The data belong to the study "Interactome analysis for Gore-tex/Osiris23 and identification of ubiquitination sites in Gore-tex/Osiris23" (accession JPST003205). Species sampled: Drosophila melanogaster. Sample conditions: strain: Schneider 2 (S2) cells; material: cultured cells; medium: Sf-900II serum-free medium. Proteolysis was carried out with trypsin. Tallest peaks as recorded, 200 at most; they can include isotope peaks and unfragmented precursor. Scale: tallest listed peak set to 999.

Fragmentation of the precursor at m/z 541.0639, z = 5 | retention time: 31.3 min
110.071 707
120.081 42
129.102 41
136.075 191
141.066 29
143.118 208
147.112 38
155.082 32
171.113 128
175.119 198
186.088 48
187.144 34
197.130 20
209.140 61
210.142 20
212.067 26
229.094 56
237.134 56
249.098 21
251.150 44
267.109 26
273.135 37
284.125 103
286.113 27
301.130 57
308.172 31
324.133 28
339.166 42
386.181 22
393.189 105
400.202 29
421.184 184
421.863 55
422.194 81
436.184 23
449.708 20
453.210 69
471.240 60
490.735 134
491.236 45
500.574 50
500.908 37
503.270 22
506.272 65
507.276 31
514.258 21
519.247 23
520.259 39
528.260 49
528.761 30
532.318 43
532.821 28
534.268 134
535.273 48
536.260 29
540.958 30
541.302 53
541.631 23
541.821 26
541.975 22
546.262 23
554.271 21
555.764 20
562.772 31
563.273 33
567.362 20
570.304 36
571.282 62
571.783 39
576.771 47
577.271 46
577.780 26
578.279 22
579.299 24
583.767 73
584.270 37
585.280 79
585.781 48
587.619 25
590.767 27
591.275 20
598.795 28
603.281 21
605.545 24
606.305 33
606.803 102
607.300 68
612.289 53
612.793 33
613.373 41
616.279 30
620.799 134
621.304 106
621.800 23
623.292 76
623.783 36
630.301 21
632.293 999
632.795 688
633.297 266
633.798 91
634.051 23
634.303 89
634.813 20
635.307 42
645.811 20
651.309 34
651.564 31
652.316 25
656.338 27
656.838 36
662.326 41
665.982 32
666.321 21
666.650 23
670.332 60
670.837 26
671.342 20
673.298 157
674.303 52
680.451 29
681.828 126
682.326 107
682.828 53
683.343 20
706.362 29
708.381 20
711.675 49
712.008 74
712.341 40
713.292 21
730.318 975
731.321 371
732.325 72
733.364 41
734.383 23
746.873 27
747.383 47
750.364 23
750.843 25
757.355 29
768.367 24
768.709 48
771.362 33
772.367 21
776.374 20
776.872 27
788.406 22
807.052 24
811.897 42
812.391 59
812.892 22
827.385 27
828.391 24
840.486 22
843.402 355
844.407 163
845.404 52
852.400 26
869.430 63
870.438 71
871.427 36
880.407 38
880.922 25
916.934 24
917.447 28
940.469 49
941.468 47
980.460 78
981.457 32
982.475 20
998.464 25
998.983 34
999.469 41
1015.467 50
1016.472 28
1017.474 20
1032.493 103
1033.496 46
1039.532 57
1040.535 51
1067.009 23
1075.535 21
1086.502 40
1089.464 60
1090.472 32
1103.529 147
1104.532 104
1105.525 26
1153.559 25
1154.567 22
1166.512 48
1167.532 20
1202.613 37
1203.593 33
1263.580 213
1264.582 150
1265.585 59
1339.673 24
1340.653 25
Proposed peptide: VANNGLHYGLYHVPGEHLGGYYDR 0.99
Chemical formula: C123H173N35O35
Intensity explained: 67%
Bonds covered: 17 of 23
Measured neutral mass: 2700.283 Da
Identified fragments: 175.119 [y1], 453.210 [y3], 616.279 [y4], 673.298 [y5], 730.318 [y6], 843.402 [y7], 980.460 [y8], 490.735 [y8 2+], 1166.512 [y10], 583.767 [y10 2+], 1263.580 [y11], 632.293 [y11 2+], 421.863 [y11 3+], 681.828 [y12 2+], 750.364 [y13 2+], 500.574 [y13 3+], 916.934 [y16 2+], 998.464 [y17 2+], 665.982 [y17 3+], 1067.009 [y18 2+], 711.675 [y18 3+], 768.367 [y20 3+], 171.113 [b2], 706.362 [b7], 869.430 [b8], 1039.532 [b10], 1202.613 [b11], 1339.673 [b12], 670.332 [b12 2+], 436.184 [y3-NH3], 713.292 [y6-NH3], 623.292 [y11-H2O 2+], 623.783 [y11-NH3 2+], 852.400 [b8-NH3], 143.118 [a2], 155.082 [int(PG)], 186.088 [int(AN)], 197.130 [int(VP)], 209.140 [int(HV-CO)], 229.094 [int(NN)], 237.134 [int(HV)], 249.098 [int(EH-H2O)], 251.150 [int(LH)], 267.109 [int(EH)], 273.135 [int(HY-CO)], 284.125 [int(PGE)], 286.113 [int(NNG)], 301.130 [int(HY)], 308.172 [int(GLH)], 324.133 [int(GEH)], 400.202 [int(YHV)], 421.184 [int(PGEH)], 471.240 [int(GLHY)], 534.268 [int(PGEHL)], 110.071 [immonium H], 136.075 [immonium Y], 210.142 [int(HV-CO) iso1], 422.194 [y11 3+ iso1], 491.236 [y8 2+ iso1], 500.908 [y13 3+ iso1], 535.273 [int(PGEHL) iso1], 584.270 [y10 2+ iso1], 632.795 [y11 2+ iso1], 633.297 [y11 2+ iso2], 633.798 [y11 2+ iso3], 666.321 [y17 3+ iso1], 666.650 [y17 3+ iso2], 670.837 [b12 2+ iso1], 671.342 [b12 2+ iso2], 674.303 [y5 iso1], 682.326 [y12 2+ iso1], 682.828 [y12 2+ iso2], 712.008 [y18 3+ iso1], 712.341 [y18 3+ iso2], 731.321 [y6 iso1], 732.325 [y6 iso2], 844.407 [y7 iso1], 845.404 [y7 iso2], 981.457 [y8 iso1], 1040.535 [b10 iso1], 1264.582 [y11 iso1], 1265.585 [y11 iso2]